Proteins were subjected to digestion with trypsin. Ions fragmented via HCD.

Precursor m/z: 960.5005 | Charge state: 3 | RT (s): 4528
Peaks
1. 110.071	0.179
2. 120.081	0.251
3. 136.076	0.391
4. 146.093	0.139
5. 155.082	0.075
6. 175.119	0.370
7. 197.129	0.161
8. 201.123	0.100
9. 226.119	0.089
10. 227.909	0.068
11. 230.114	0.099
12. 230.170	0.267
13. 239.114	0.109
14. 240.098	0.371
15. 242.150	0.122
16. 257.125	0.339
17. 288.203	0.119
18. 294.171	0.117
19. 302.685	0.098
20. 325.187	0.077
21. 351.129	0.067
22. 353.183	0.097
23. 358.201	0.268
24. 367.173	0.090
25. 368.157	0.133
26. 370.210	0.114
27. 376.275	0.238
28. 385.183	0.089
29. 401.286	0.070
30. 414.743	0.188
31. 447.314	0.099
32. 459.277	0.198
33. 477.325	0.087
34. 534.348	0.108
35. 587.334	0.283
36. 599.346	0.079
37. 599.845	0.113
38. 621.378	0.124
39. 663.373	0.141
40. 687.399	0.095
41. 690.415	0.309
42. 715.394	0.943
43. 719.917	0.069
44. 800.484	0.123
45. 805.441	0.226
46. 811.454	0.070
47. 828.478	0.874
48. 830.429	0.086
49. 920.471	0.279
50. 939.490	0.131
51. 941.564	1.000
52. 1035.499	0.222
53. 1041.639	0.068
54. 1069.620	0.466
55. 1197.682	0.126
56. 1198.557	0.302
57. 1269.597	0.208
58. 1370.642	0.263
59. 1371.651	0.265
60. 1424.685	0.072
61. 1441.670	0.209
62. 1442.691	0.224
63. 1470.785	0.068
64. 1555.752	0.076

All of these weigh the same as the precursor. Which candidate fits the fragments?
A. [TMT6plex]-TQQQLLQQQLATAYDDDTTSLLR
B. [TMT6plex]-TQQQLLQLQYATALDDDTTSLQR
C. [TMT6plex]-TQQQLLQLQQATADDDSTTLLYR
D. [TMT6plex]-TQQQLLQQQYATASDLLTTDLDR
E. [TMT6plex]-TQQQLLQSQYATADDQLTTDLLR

[TMT6plex]-TQQQLLQQQLATAYDDDTTSLLR (A).

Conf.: 0.99
Labelled peaks:
* 136.076 = Y immonium
* 175.119 = y1
* 201.123 = internal SL
* 230.170 = intact tag
* 242.150 = internal QL
* 257.125 = internal QQ
* 288.203 = y2
* 370.210 = internal QQL
* 385.183 = internal QQQ
* 401.286 = y3
* 459.277 = b2
* 587.334 = b3
* 687.399 = a4
* 690.415 = y6
* 715.394 = b4
* 800.484 = a5
* 805.441 = y7
* 811.454 = b5-NH3
* 828.478 = b5
* 920.471 = y8
* 941.564 = b6
* 1035.499 = y9
* 1069.620 = b7
* 1197.682 = b8
* 1198.557 = y10
* 1269.597 = y11
* 1370.642 = y12
* 1371.651 = y12 iso1
* 1441.670 = y13